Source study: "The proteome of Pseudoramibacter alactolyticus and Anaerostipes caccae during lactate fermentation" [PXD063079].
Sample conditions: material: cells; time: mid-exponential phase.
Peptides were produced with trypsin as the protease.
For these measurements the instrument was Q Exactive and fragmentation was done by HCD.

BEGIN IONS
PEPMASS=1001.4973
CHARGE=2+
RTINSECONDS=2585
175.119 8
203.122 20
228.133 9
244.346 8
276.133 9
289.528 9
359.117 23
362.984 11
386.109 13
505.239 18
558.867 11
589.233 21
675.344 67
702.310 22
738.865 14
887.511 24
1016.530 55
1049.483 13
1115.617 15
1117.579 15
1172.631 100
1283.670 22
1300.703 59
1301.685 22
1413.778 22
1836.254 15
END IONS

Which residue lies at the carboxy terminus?
Arginine [R].

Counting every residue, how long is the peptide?
18 residues.

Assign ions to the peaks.
1172.631 (y11); 675.344 (y6); 1300.703 (y12); 1016.530 (y9); 887.511 (y8); 1283.670 (y12-NH3); 1413.778 (y13); 702.310 (b6); 589.233 (b5); 203.122 (a2); 505.239 (y4); 1115.617 (y10); 228.133 (int(NI)); 175.119 (y1)

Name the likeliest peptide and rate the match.
MVDENIQGVELVGINTDR
Reliability: almost certain